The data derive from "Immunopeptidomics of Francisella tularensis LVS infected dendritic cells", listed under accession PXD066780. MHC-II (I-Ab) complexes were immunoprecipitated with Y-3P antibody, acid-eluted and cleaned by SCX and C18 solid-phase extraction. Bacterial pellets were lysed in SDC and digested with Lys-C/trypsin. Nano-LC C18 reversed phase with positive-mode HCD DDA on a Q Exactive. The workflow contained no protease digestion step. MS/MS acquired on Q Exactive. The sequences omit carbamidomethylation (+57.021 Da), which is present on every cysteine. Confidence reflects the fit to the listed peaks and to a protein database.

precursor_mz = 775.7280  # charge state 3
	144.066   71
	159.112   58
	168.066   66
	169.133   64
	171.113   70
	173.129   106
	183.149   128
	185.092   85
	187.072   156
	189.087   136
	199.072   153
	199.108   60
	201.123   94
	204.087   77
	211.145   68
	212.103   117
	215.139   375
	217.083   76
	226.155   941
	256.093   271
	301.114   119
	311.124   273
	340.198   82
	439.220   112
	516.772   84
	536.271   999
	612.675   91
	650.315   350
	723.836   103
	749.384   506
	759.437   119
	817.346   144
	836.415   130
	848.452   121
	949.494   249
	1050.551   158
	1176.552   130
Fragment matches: 311.124 -> y_2, 439.220 -> y_3, 536.271 -> y_4, 650.315 -> y_5, 749.384 -> y_6, 848.452 -> y_7, 949.494 -> y_8, 1050.551 -> y_9, 217.083 -> b_2, 1176.552 -> b_11, 516.772 -> y_9-H2O²⁺, 199.072 -> b_2-H2O, 256.093 -> b_3-H2O, 189.087 -> a_2, 171.113 -> internal AV, 173.129 -> internal VT-CO, 183.149 -> internal PI-CO, 187.072 -> internal GE, 201.123 -> internal VT, 211.145 -> internal PI, 212.103 -> internal NP, 226.155 -> internal PK, 301.114 -> internal GEN, 340.198 -> internal NPK
Best candidate: DTGENPIYKSAVTTVVNPKYE
Match probability: 99%
Modifications: none
Chemical formula: C103H161N25O36
Precursor mass error: +3.7 ppm
Matched intensity: 79%
Cleavages seen: 10 of 20
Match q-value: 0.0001
Residues whose order the peaks leave open: D1-T2, G3-A11, Y20-E21